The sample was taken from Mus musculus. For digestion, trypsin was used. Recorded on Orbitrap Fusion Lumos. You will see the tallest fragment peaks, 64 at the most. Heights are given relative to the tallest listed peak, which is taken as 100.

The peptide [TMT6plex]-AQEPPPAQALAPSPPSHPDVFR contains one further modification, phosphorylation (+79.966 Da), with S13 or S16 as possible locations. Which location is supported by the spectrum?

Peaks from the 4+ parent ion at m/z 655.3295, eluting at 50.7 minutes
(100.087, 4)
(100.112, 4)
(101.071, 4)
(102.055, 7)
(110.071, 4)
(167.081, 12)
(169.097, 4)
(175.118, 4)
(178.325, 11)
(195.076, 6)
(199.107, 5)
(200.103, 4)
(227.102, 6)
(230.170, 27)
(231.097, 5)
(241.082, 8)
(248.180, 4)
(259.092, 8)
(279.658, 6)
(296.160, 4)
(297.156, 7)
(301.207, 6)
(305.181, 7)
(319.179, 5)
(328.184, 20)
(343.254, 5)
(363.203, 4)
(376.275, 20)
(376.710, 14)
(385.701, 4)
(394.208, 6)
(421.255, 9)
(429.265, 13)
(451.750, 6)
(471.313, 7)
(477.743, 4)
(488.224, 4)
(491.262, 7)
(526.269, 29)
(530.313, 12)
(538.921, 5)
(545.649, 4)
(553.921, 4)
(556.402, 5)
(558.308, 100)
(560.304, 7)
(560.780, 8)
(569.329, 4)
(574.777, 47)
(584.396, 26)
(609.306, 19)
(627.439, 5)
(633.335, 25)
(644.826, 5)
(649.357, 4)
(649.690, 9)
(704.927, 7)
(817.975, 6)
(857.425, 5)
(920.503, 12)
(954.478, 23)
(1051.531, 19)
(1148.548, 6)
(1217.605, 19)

The modification is assigned to S13: [TMT6plex]-AQEPPPAQALAPS[Phospho]PPSHPDVFR. The assignment to S13 agrees with y9^2 at 526.269, y8 at 954.478 and y9 at 1051.531, while the assignment to S16 does not.

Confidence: 0.99
What each peak is:
| m/z | ion |
|---|---|
| 101.07 | immonium Q |
| 102.06 | immonium E |
| 110.07 | immonium H |
| 169.10 | PA internal |
| 175.12 | y1 |
| 199.11 | EP-28 internal |
| 200.10 | AQ internal |
| 227.10 | EP internal |
| 230.17 | whole tag |
| 297.16 | PAQ internal |
| 301.21 | b1 |
| 363.20 | PPPA internal |
| 385.70 | y6^2 |
| 394.21 | PPAQ internal |
| 421.26 | y3 |
| 429.27 | b2 |
| 477.74 | y8^2 |
| 491.26 | PPPAQ internal |
| 526.27 | y9^2 |
| 530.31 | a3 |
| 558.31 | b3 |
| 560.78 | y10-98^2 |
| 609.31 | y11-98^2 |
| 633.34 | y5 |
| 644.83 | y12-98^2 |
| 857.43 | y7 |
| 920.50 | b7 |
| 954.48 | y8 |
| 1051.53 | y9 |
| 1217.61 | y11-98 |